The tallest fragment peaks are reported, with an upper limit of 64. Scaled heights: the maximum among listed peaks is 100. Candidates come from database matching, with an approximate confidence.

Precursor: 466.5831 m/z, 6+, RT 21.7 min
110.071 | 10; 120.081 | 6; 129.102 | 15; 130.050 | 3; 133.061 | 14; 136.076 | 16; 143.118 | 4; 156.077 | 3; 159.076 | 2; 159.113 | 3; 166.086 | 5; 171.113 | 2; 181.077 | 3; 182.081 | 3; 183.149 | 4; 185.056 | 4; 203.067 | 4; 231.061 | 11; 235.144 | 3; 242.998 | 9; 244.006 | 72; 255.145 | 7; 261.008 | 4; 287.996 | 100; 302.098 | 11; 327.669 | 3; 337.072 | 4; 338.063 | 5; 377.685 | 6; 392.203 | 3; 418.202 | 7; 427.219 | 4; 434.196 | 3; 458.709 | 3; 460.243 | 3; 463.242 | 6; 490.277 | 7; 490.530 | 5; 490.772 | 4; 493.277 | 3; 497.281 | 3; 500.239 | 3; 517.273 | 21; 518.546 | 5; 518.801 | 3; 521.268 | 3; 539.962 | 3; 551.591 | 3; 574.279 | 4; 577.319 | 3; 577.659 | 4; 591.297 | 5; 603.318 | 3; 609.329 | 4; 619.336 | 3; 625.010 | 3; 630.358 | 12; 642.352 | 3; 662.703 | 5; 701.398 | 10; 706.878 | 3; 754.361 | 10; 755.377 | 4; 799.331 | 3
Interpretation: (ac)-SGIKKQKTENQQKSTNVVYQAHHV [90%]
Mods: acetylation on the N-terminus; Calculated mass: 2793.4522 Da; Mass error: +1.0 ppm; Matched intensity: 15%; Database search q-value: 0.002; Protein match: Bifunctional 3'-phosphoadenosine 5'-phosphosulfate synthase 2 (PAPSS2, O95340); Organism: Homo sapiens; Observed mass: 2793.455 Da
Peak identities:
110.071 | 10 (imm. H); 120.081 | 6 (?); 129.102 | 15 (?); 130.050 | 3 (b1); 133.061 | 14 (?); 136.076 | 16 (imm. Y); 143.118 | 4 (?); 156.077 | 3 (?); 159.076 | 2 (a2); 159.113 | 3 (?); 166.086 | 5 (?); 171.113 | 2 (?); 181.077 | 3 (?); 182.081 | 3 (?); 183.149 | 4 (?); 185.056 | 4 (?); 203.067 | 4 (?); 231.061 | 11 (?); 235.144 | 3 (?); 242.998 | 9 (?); 244.006 | 72 (?); 255.145 | 7 (y2); 261.008 | 4 (?); 287.996 | 100 (?); 302.098 | 11 (?); 327.669 | 3 (?); 337.072 | 4 (?); 338.063 | 5 (?); 377.685 | 6 (y6++); 392.203 | 3 (y3); 418.202 | 7 (?); 427.219 | 4 (y7++); 434.196 | 3 (?); 458.709 | 3 (?); 460.243 | 3 (?); 463.242 | 6 (y4); 490.277 | 7 (?); 490.530 | 5 (?); 490.772 | 4 (?); 493.277 | 3 (?); 497.281 | 3 (?); 500.239 | 3 (?); 517.273 | 21 (?); 518.546 | 5 (?); 518.801 | 3 (?); 521.268 | 3 (?); 539.962 | 3 (?); 551.591 | 3 (?); 574.279 | 4 (?); 577.319 | 3 (?); 577.659 | 4 (?); 591.297 | 5 (y5); 603.318 | 3 (?); 609.329 | 4 (?); 619.336 | 3 (?); 625.010 | 3 (?); 630.358 | 12 (?); 642.352 | 3 (?); 662.703 | 5 (?); 701.398 | 10 (?); 706.878 | 3 (b12++); 754.361 | 10 (y6); 755.377 | 4 (?); 799.331 | 3 (?)

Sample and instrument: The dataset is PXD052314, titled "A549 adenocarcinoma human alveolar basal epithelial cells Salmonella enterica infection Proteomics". The study's record names Escherichia coli and Homo sapiens. Recorded for this sample: strain: A549; material: cells. The peptides were measured without protease digestion. Instrument used: Orbitrap Exploris 480. Fragmentation used: HCD.